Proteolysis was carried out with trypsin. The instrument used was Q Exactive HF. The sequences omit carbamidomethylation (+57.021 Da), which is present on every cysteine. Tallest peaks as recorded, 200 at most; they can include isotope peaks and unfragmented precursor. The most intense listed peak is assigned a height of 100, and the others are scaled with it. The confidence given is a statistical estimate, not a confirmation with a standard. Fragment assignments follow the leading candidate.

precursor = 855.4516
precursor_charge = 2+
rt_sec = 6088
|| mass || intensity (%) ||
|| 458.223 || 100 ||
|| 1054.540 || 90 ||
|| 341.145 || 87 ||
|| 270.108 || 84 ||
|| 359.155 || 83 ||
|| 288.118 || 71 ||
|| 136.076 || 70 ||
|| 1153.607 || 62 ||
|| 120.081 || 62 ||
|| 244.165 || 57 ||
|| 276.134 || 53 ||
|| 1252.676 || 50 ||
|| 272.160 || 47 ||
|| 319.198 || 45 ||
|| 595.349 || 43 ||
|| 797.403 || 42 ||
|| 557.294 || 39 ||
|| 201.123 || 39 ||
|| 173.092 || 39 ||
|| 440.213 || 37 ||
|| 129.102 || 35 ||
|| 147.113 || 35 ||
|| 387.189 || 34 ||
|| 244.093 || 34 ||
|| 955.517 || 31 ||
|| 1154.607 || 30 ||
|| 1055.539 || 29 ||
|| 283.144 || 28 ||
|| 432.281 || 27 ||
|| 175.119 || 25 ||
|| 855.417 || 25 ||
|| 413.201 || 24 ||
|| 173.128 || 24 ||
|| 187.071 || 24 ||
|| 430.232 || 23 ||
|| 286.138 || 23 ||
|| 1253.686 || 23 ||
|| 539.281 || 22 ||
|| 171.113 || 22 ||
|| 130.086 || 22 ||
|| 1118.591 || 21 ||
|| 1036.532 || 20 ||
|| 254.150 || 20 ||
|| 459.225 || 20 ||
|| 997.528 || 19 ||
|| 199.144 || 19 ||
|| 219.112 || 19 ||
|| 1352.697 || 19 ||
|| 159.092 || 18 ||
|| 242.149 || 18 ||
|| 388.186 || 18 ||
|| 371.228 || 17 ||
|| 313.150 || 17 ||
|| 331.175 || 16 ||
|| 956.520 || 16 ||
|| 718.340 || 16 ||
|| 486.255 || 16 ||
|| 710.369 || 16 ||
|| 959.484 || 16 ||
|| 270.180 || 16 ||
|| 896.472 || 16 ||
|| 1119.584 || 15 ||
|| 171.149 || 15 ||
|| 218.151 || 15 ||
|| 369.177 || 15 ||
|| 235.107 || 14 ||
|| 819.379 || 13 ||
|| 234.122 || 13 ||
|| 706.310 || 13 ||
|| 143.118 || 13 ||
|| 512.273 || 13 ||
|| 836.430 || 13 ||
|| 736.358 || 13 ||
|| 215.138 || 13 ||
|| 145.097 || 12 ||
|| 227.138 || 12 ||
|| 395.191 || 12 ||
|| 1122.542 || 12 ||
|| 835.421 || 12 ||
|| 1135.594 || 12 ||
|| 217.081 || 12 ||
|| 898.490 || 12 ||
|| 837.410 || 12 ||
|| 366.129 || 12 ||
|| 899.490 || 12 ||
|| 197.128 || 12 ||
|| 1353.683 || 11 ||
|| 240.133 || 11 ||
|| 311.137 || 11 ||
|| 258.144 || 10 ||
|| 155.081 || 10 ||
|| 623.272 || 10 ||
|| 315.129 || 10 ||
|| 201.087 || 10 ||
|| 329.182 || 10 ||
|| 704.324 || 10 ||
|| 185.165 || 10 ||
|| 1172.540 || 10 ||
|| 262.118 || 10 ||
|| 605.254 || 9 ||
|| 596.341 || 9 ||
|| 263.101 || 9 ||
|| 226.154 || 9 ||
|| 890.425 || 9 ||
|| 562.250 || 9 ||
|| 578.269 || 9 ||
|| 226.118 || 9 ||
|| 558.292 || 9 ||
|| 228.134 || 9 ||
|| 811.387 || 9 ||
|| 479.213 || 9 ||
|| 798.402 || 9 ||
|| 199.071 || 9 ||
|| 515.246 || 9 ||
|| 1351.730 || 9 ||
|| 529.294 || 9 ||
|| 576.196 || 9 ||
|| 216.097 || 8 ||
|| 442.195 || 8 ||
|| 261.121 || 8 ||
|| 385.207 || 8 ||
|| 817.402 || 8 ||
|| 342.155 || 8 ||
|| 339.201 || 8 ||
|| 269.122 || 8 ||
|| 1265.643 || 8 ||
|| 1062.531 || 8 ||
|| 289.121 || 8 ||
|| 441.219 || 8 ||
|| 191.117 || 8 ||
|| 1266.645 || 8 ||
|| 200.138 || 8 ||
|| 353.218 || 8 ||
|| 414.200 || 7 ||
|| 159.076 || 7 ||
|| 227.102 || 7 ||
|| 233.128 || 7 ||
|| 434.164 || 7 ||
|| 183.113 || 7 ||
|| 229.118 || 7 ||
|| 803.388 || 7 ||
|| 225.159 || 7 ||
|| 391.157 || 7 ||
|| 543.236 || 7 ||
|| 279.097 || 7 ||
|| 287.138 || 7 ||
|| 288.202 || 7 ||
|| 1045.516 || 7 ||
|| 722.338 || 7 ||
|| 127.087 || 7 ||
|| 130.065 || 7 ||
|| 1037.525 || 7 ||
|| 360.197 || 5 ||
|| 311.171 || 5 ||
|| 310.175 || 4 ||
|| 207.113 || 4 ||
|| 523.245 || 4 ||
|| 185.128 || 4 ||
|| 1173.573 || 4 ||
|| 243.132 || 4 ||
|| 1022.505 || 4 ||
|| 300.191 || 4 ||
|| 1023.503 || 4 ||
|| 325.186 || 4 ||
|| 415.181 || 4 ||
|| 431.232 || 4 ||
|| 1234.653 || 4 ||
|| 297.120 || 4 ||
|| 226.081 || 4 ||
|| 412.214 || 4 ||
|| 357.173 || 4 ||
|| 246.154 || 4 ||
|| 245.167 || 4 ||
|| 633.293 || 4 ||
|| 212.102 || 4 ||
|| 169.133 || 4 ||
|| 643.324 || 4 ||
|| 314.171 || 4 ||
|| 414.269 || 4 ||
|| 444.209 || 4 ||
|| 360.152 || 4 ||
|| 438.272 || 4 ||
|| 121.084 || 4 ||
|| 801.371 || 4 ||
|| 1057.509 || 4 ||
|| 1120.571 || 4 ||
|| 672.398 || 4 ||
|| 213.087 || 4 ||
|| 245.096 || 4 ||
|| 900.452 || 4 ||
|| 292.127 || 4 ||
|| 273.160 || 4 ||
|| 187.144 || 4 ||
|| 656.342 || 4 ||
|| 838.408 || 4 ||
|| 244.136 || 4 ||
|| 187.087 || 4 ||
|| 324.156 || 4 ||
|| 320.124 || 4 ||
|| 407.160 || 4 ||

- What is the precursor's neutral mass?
  Neutral mass: 1708.889 Da; formula: (m/z − 1.00728) × 2.

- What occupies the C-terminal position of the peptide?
  Residue: lysine (K).

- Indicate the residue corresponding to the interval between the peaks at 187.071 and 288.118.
  Measured gap 101.047 versus residue mass 101.048: a match to threonine (T).

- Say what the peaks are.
  y1-H2O 129.102, y1-NH3 130.086, imm Y 136.076, int(AV-CO) 143.118, int(TA-CO) 145.097, y1 147.113, int(TA-H2O) 155.081, a2 159.076, int(AV) 171.113, int(VV-CO) 171.149, int(TA) 173.092, b2 187.071, int(LT-CO) 187.144, int(LT-H2O) 197.128, int(DT-H2O) 199.071, int(VV) 199.144, y2-H2O 200.138, y2-NH3 201.123, int(LT) 215.138, int(DT) 217.081, y2 218.151, int(VGT-H2O) 240.133, int(TAV-H2O) 254.150, int(VGT) 258.144, b3-H2O 270.108, int(AVV) 270.180, int(TAV) 272.160, int(DY) 279.097, b3 288.118, b3 isotope 289.121, y3 319.198, b4-H2O 341.145, b4 359.155, int(SDY) 366.129, int(TAVV) 371.228, int(DTAV) 387.189, y4-H2O 414.269, a5 430.232, a5 isotope 431.232, y4 432.281, b5-H2O 440.213, b5-H2O isotope 441.219, b5 458.223, b5 isotope 459.225, int(SDYL) 479.213, a6 529.294, b6-H2O 539.281, b6 557.294, y5 595.349, y6 710.369, y7 797.403, y7 isotope 798.402, y8 896.472, y9 997.528, y10-H2O 1036.532, y10 1054.540, y10 isotope 1055.539, y11-H2O 1135.594, y11 1153.607, y11 isotope 1154.607, y12 1252.676, y12 isotope 1253.686

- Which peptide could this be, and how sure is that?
  ADTAVVVGTVSDYLTAK
Probability correct: 0.99
Alternatives: none close

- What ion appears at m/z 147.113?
  m/z 147.113 represents y1, namely the last residue (K), charge 1+.